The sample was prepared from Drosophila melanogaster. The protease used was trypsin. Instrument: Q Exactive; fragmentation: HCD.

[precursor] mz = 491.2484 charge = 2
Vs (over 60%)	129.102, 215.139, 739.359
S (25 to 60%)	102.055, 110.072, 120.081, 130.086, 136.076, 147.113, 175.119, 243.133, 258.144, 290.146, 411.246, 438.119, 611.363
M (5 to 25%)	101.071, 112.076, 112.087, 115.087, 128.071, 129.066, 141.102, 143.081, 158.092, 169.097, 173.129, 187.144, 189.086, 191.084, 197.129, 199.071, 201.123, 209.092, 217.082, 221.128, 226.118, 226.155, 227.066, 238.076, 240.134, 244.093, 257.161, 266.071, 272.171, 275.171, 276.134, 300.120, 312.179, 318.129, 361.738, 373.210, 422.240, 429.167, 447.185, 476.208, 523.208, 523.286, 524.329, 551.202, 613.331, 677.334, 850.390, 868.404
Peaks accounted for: 101.071 = Q immonium | 102.055 = E immonium | 120.081 = F immonium | 129.102 = y_1-18 | 130.086 = y_1-17 | 147.113 = y_1 | 215.139 = a_2 | 243.133 = b_2 | 257.161 = y_2-18 | 258.144 = y_2-17 | 275.171 = y_2 | 300.120 = internal-SET-18 | 318.129 = internal-SET | 422.240 = y_3 | 523.286 = y_4 | 739.359 = y_6 | 850.390 = y_7-18 | 868.404 = y_7
Likeliest peptide: LESETFQK
Match probability: 0.99
Mods: none | Elemental formula: C43H68N10O16 | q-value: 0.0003 | Protein: Eukaryotic translation initiation factor 4G1, isoform B (eIF4G1, A8DZ29) | Taxon: Drosophila melanogaster | Order taken from the database: S3-E4